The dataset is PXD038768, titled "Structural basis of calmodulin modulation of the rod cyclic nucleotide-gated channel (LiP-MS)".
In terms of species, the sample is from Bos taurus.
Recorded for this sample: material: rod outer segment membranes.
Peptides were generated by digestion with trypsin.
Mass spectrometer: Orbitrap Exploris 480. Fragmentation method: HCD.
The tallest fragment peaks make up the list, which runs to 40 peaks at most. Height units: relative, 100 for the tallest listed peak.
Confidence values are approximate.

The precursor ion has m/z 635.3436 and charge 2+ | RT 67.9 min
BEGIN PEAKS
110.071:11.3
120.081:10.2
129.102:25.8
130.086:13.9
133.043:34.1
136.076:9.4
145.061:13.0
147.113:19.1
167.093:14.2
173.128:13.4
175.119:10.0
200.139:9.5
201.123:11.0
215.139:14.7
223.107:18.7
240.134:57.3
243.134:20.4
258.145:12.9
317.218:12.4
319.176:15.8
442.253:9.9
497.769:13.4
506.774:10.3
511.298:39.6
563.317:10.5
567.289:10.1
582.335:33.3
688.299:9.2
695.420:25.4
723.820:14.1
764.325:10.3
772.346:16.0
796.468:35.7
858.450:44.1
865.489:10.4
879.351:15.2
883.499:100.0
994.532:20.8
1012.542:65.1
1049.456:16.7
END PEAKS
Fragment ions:
- y8, 883.499
- y9, 1012.542
- b3-H2O, 240.134
- y4, 511.298
- y7, 796.468
- y5, 582.335
- y1-H2O, 129.102
- y6, 695.420
- y9-H2O, 994.532
- int. LE, 243.134
- y1, 147.113
- int. TL, 215.139
- y1-NH3, 130.086
- y9-H2O²⁺, 497.769
- int. SL-CO, 173.128
- b2, 145.061
- b3, 258.145
- y3, 317.218
- H immonium, 110.071
- int. SL, 201.123
- y10²⁺, 563.317
- y8-H2O, 865.489
- y9²⁺, 506.774
- y8²⁺, 442.253
What it could be:
  GSLESTLAH[Carbamidomethyl]GLK - 75%
  anything else - 25%